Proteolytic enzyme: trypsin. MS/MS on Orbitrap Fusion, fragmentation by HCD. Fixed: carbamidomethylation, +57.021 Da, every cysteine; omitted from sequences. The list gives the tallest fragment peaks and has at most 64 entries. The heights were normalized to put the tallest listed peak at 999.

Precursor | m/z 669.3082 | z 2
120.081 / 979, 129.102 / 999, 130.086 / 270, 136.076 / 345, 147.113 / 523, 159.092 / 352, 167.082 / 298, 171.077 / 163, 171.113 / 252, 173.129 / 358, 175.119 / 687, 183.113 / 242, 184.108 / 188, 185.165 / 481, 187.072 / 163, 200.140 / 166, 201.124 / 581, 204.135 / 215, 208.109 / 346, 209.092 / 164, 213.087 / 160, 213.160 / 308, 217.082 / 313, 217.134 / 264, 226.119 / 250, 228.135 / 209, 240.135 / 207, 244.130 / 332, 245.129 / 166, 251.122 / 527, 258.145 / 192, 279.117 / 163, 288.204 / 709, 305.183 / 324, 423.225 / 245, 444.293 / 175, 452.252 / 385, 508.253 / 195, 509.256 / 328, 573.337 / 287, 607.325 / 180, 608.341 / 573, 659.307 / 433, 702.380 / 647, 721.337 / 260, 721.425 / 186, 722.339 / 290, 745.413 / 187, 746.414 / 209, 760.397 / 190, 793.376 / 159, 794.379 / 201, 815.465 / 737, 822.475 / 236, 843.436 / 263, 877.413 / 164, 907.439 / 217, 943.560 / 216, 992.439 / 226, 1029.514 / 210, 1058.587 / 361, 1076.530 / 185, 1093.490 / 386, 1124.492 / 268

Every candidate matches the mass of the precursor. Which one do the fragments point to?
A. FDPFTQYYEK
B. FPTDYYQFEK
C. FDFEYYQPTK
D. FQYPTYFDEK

Candidate B: FPTDYYQFEK.

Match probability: 99%
What each peak is: 147.113 -> y1 +K | 423.225 -> y3 +FE | 877.413 -> y6 +YYQ | 992.439 -> y7 +D | 1093.490 -> y8 +T | 245.129 -> b2 +FP | 129.102 -> y1-H2O | 130.086 -> y1-NH3 | 258.145 -> y2-H2O | 217.134 -> a2 | 120.081 -> F immonium | 136.076 -> Y immonium